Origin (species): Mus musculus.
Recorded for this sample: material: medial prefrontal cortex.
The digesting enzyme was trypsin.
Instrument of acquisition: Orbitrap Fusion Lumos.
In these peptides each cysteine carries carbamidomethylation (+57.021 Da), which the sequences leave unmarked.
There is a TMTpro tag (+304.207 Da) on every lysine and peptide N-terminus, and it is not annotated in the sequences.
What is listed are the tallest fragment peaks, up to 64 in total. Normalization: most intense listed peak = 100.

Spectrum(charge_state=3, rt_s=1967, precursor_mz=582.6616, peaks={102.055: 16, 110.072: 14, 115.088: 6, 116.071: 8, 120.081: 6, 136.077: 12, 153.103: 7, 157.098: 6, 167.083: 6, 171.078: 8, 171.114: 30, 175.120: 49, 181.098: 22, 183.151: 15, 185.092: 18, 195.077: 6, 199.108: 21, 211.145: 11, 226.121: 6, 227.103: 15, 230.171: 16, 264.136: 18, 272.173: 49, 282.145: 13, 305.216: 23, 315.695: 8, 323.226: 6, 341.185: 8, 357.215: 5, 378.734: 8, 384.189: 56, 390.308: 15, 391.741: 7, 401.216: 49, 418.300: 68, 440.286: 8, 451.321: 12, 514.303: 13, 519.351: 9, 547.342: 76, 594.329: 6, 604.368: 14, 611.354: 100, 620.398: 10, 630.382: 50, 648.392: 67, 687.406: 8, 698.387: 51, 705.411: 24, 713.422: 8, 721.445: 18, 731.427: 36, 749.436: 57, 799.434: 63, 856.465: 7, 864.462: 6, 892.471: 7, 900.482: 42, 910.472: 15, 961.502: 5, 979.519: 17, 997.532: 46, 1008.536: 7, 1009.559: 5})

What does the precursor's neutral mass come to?
1744.963 Da, i.e. (m/z − 1.00728) × 3.

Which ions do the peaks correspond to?
611.354 is y5, 547.342 is b2, 418.300 is b1, 648.392 is b3, 799.434 is y7, 749.436 is b4, 384.189 is y3-NH3, 698.387 is y6, 630.382 is b3-H2O, 175.120 is y1, 401.216 is y3, 997.532 is y9, 900.482 is y8, 731.427 is b4-H2O, 171.114 is int. TP-CO, 305.216 is whole tag, 181.098 is int. TP-H2O, 199.108 is int. TP, 185.092 is int. SP, 721.445 is a4, 979.519 is y9-H2O, 102.055 is imm(E), 227.103 is int. PE, 390.308 is a1, 183.151 is int. PL-CO, 514.303 is y4, 211.145 is int. PL, 620.398 is a3, 519.351 is a2, 341.185 is y6-NH3^2+, 594.329 is y5-NH3, 167.083 is int. SP-H2O, 157.098 is int. SP-CO

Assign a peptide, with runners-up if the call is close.
LETTPTTSPLPER 99%

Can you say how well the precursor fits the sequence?
Calculated m/z: 582.6583; error: +5.6 ppm.

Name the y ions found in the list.
y1, y3, y4, y5, y6, y7, y8 and y9.